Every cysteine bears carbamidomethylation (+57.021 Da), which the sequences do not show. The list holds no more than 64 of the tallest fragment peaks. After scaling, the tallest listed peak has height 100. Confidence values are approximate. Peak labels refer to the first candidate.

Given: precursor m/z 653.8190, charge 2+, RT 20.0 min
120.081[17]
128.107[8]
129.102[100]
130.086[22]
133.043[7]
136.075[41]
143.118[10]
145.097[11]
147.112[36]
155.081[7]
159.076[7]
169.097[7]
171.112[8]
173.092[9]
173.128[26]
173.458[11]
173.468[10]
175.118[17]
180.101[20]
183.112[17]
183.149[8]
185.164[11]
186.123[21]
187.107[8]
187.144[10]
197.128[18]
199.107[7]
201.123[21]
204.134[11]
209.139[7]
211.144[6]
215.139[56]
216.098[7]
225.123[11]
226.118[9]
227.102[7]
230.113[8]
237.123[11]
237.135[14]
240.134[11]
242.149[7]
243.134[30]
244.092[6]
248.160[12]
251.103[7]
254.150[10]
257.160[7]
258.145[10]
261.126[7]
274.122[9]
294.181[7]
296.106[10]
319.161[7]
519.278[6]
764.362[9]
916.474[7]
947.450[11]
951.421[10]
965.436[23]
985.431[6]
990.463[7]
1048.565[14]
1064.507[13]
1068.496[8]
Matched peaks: 129.102 [y1-H2O], 130.086 [y1-NH3], 133.043 [immonium C(cam)], 147.112 [y1], 215.139 [a2], 225.123 [b2-H2O], 243.134 [b2], 248.160 [y2], 764.362 [y7], 965.436 [y9], 1064.507 [y10]
Rank 1: ELVSNGCDAITK
Match confidence: very likely, 90%
Lower-ranked matches: none
Modified residues: only the fixed ones | Chemical formula: C53H91N15O21S | Calculated monoisotopic mass: 1305.6235 Da | Precursor mass error: -0.0 ppm | Share of listed intensity explained: 36% | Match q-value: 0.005 | Neutral mass: 1305.623 Da

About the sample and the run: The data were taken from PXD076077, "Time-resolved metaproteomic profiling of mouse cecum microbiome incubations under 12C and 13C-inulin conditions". The peptides result from digestion with trypsin. Instrument: Orbitrap Fusion (fragmentation by HCD).